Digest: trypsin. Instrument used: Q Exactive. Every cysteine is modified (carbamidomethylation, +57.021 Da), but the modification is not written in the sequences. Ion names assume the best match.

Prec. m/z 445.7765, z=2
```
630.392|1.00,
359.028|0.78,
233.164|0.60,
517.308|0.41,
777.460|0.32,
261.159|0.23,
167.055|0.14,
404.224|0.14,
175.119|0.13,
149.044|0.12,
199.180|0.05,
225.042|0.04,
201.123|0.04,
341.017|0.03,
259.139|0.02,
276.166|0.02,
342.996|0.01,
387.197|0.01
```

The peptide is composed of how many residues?
7 amino acid residues.

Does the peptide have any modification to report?
Modifications to report: none.

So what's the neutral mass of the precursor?
Mass (neutral) 889.538 Da, computed as (m/z − 1.00728) × 2.

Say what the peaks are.
630.392 y5 | 233.164 a2 | 517.308 y4 | 777.460 y6 | 261.159 b2 | 404.224 y3 | 175.119 y1 | 259.139 y2-NH3 | 276.166 y2 | 387.197 y3-NH3

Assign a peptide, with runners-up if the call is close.
LFLLQTR (prob. 0.99)

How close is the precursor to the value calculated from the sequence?
The m/z calculates to 445.7765, so the error is -0.1 ppm.